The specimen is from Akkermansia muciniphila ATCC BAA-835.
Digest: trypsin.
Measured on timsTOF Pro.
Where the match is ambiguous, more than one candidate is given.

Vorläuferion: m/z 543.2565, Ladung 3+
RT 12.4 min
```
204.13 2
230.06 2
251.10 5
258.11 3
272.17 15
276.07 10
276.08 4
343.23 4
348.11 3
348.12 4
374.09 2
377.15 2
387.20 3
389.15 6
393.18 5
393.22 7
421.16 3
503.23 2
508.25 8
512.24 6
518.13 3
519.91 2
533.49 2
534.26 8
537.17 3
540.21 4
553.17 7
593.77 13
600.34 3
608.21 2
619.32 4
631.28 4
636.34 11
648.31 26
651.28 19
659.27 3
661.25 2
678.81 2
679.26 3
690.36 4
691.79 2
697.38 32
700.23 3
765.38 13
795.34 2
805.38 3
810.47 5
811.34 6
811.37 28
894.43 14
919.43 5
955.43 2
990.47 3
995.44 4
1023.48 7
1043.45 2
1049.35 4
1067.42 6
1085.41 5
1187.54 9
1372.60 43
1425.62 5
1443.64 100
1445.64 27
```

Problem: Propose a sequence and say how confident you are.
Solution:
1. AIAADYEEEKDFAR | very strong, 99%

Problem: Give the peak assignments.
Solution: y12 = 1443.64, y11 = 1372.60, y10 2+ = 651.28, y7 = 894.43, y9 2+ = 593.77, y6 = 765.38, y5 = 636.34, y4 = 508.25, y8 = 1023.48, y3 = 393.22, y8 2+ = 512.24, y12-H2O = 1425.62, y5-NH3 = 619.32, int(AAD) = 258.11, y8-H2O 2+ = 503.23
Probable second peptide in the scan: DC(cam)YNFDPR [z=2] - y2 = 272.17, b2 = 276.07, y3 = 387.20, y4 = 534.26, b4 = 553.17, y5 = 648.31, y6 = 811.37